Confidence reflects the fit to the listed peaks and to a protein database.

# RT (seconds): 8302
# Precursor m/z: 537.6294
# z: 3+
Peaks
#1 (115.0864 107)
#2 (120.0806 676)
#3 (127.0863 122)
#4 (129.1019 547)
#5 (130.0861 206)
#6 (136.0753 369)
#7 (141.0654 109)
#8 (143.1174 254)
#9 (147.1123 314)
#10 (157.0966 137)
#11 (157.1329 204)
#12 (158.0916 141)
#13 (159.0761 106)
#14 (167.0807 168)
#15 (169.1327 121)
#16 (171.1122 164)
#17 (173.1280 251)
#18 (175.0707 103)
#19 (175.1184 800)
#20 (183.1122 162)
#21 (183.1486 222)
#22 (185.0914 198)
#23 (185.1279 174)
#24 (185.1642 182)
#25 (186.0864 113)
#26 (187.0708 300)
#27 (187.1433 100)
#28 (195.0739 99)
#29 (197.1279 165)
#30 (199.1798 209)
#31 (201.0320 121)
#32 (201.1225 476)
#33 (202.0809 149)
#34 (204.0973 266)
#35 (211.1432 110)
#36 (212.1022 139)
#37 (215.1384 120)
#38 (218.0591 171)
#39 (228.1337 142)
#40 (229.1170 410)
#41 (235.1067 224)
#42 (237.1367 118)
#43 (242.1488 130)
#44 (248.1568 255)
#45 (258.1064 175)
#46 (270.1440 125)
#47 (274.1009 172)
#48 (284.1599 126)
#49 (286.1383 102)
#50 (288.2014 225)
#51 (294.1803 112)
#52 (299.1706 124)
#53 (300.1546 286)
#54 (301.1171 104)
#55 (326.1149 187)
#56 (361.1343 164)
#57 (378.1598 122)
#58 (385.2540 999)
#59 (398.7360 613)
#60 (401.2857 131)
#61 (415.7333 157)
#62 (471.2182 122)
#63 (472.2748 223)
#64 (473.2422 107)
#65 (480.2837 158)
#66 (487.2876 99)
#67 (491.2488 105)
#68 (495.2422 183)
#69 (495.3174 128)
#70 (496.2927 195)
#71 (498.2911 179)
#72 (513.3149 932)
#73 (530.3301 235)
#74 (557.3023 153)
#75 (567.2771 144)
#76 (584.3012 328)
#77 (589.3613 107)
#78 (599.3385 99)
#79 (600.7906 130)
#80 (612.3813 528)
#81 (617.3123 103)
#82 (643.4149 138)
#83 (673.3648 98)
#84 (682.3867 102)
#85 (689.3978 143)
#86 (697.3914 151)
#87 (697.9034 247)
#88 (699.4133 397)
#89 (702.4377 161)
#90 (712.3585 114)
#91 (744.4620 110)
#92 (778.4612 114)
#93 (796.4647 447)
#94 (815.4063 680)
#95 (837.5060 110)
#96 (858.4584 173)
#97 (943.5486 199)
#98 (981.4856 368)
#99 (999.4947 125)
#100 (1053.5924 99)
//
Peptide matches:
* LPTSVTTDPSVQPLR | 98%
Theoretical neutral mass: 1609.8675 Da | Error: -0.7 ppm | Bond coverage: 10 of 14 | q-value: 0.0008 | Observed mass: 1609.866 Da | Residues whose order the peaks leave open: L1-P2, T3-V5, T7-D8
Peak annotations:
175.1184,y1
288.2014,y2
385.2540,y3
513.3149,y4
612.3813,y5
699.4133,y6
796.4647,y7
398.7360,y7(2+)
557.3023,y10(2+)
211.1432,b2
498.2911,b5
599.3385,b6
815.4063,b8
999.4947,b10
158.0916,y1-NH3
778.4612,y7-H2O
294.1803,b3-H2O
480.2837,b5-H2O
981.4856,b10-H2O
183.1486,a2
284.1599,internal-PSV
286.1383,internal-PTS

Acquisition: Sample conditions: organism: Synechococcus; treatment: cyanophage infection. The protease used was trypsin. Recorded with HCD fragmentation (instrument: Q Exactive).